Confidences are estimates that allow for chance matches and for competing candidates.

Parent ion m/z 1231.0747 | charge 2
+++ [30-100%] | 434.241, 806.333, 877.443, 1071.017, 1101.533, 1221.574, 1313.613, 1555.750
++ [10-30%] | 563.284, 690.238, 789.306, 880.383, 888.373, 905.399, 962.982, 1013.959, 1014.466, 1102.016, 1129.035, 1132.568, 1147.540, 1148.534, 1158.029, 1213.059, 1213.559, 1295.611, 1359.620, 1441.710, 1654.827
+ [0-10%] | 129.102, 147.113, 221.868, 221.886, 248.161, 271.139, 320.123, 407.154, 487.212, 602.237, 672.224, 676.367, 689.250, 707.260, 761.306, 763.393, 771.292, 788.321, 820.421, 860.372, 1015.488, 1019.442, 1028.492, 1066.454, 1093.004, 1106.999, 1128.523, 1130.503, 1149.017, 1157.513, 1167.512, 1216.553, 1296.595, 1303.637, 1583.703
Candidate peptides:
1. GFDSEGNVVNKPDSHGGSLEWTK selected as M+1	high, 90%
PTMs: none
Calculated monoisotopic mass: 2459.1353 Da
Protein's organism: Homo sapiens
Observed mass: 2460.135 Da (M+1 peak)
Residues the ladder does not order: G1-F2, G6-N7, S14-H15
What each peak is: 129.102: y1-H2O | 147.113: y1 | 248.161: y2 | 271.139: GNV internal | 320.123: b3 | 407.154: b4 | 434.241: y3 | 563.284: y4 | 676.367: y5 | 689.250: b7-H2O | 690.238: b7-NH3 | 707.260: b7 | 763.393: y6 | 788.321: b8-H2O | 789.306: b8-NH3 | 806.333: b8 | 820.421: y7 | 877.443: y8 | 888.373: b9-NH3 | 905.399: b9 | 962.982: y18++ | 1013.959: b20++ | 1014.466: b20++ iso1 | 1019.442: b10 | 1071.017: y20++ | 1101.533: y10 | 1106.999: b21++ | 1128.523: y21++ | 1130.503: b11-NH3 | 1147.540: b11 | 1148.534: b11 iso1 | 1149.017: b22-NH3++ | 1157.513: b22++ | 1216.553: y11 | 1221.574: p-H2O++ | 1295.611: y12-H2O | 1296.595: y12-NH3 | 1313.613: y12 | 1359.620: b13 | 1441.710: y13 | 1555.750: y14 | 1583.703: b15 | 1654.827: y15

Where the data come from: organism=Homo sapiens. Sample details: material: bladder tissue; method: LC-MS/MS, Q Exactive HF. Peptides were fragmented with HCD.